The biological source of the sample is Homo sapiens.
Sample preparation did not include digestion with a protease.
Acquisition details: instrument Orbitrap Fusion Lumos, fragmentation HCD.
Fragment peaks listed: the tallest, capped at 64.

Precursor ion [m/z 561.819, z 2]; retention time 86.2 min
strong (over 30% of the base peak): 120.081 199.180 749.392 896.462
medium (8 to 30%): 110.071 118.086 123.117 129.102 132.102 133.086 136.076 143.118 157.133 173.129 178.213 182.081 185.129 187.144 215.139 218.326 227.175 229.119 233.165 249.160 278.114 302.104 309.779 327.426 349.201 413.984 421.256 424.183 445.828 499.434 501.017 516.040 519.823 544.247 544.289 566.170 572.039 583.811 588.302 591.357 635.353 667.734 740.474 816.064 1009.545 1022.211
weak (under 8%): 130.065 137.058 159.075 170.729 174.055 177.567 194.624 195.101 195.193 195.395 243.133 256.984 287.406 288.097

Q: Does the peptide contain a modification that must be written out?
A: No, none to report.

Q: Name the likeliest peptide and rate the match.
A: ILFNDVFRV (99%)

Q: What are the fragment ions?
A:
118.086 y1
421.256 y3
635.353 y5
749.392 y6
896.462 y7
1009.545 y8
227.175 b2
199.180 a2
120.081 imm(F)

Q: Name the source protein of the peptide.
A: Protein WWC2 (WWC2, Q6AWC2), residues 764 to 772.

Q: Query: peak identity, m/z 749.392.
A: The peak at m/z 749.392 is the ion y6, which here means the last 6 residues (NDVFRV), charge 1+.

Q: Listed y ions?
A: y1, y3, y5, y6, y7 and y8.

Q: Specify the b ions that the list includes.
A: b2.